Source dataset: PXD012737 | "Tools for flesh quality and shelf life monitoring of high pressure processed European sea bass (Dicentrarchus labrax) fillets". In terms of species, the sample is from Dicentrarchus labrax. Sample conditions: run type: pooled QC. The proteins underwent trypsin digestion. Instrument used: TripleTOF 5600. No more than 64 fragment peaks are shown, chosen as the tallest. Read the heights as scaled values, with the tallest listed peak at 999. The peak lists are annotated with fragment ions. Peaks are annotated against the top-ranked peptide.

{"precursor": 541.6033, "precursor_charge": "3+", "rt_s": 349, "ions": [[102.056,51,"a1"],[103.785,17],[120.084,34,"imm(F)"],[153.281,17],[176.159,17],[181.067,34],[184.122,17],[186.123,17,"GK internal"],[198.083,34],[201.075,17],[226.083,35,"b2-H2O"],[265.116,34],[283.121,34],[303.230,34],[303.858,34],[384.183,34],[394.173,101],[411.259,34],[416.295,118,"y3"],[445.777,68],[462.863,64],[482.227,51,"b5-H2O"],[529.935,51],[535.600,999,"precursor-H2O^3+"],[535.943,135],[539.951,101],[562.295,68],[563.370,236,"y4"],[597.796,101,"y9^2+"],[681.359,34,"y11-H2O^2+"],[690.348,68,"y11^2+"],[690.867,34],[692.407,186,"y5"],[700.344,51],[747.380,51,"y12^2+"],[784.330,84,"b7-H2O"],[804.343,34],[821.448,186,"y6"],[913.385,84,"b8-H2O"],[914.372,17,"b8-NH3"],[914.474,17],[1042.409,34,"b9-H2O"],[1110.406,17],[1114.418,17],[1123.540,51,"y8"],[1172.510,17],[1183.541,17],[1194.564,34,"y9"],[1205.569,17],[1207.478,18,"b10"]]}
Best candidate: ENGKAC[Propionamide]QEEFIKR
Reliability: 99%
Other possibilities: none in contention
PTMs: propionamide on C6; Bonds covered: 8 of 12; Precursor neutral mass: 1621.788 Da